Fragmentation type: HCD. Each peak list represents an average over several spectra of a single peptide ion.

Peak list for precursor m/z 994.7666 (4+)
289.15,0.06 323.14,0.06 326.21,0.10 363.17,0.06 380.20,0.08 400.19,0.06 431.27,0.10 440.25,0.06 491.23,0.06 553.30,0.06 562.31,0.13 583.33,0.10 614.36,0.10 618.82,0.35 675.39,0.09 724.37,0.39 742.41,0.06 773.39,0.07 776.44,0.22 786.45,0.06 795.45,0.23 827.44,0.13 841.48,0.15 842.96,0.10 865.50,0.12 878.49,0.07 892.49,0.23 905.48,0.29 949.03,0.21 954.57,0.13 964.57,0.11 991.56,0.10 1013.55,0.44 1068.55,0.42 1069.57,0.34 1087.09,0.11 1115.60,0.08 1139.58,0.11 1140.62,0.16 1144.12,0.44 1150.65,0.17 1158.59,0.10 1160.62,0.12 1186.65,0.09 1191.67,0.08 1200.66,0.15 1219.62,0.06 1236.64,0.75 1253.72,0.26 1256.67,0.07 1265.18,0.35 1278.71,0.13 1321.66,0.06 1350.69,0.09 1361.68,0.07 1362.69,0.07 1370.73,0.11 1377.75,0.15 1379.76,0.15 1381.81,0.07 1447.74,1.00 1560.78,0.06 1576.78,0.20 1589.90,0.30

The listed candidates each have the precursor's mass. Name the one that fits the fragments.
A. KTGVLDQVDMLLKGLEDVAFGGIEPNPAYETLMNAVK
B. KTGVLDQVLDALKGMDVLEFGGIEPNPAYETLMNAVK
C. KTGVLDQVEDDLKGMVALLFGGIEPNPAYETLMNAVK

B: KTGVLDQVLDALKGMDVLEFGGIEPNPAYETLMNAVK. The number of matched b and y ions is 23 for A, 29 for B and 23 for C.

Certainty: confident, 99%
What each peak is: 1447.74 (y13); 1236.64 (y11); 1013.55 (b19^2+); 1144.12 (b22^2+); 1068.55 (y9); 724.37 (y13^2+); 1265.18 (b24^2+); 618.82 (y11^2+); 1069.57 (y9 13C); 905.48 (y8); 1253.72 (b12); 892.49 (b17^2+); 776.44 (y7); 949.03 (b18^2+); 1576.78 (y14); 841.48 (b8); 1200.66 (b23^2+); 562.31 (y5); 954.57 (b9); 1139.58 (y10); 1370.73 (b26^2+); 1087.09 (b20^2+); 842.96 (b16^2+); 614.36 (b6); 431.27 (y4); 675.39 (y6); 1350.69 (y12); 380.20 (internal PNPA); 1115.60 (b21^2+); 1256.67 (b24-NH3^2+); 1381.81 (b13); 1219.62 (y11-NH3); 742.41 (b7)